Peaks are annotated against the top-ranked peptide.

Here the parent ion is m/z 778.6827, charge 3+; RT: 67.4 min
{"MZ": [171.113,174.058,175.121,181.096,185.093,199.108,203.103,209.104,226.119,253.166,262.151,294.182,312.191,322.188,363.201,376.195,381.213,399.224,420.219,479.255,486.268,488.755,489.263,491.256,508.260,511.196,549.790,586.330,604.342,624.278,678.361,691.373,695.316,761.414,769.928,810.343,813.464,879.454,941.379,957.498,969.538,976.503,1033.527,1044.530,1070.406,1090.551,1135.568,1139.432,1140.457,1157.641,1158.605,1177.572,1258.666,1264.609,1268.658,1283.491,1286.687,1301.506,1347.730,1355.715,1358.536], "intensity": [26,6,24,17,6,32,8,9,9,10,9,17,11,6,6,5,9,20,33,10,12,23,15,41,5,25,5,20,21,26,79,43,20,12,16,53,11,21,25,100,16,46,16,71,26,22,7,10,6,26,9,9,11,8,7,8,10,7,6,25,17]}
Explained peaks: y1 = 175.121, y2 = 262.151, y3 = 363.201, y4 = 420.219, y5 = 491.256, y6 = 604.342, y7 = 691.373, y9 = 879.454, y10 = 976.503, y10++ = 488.755, y11 = 1033.527, y12 = 1090.551, y13 = 1177.572, y14 = 1264.609, b1 = 174.058, b4 = 511.196, b5 = 624.278, b6 = 695.316, b7 = 810.343, b8 = 941.379, b12 = 1301.506, b13 = 1358.536, y6-H2O = 586.330, y11-H2O++ = 508.260, b12-H2O = 1283.491, int(PT-CO) = 171.113, int(PT-H2O) = 181.096, int(PT) = 199.108, int(AH) = 209.104, int(AHL) = 322.188
Possible identities: {"[Acetyl]-MEAHLADMESSGGPTSSLAGTSR": "secure, 99%"}
Formula: C93H152N28O38S2
Calculated mass: 2333.0264 Da
Precursor mass error: -0.0 ppm
Explained intensity: 52%
Bond coverage: 19 of 22
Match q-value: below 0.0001
Protein: Zinc finger MYM-type protein 5 (Zmym5, Q3U2E2)
Taxon: Mus musculus
Measured neutral mass: 2333.026 Da
Order not fixed by the main ion series: E2-H4, T15-S16
Further peaks fit a co-eluting peptide: TTPTLSPEELLNSR (2+, m/z 779.41): b2 = 203.103, y3 = 376.195, y8 = 957.498, y9 = 1044.530, y11 = 1258.666, y12 = 1355.715

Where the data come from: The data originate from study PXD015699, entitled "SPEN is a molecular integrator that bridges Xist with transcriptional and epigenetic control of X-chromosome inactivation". The sample derives from Mus musculus. Enzyme: trypsin. Data were collected with HCD fragmentation on Q Exactive HF-X.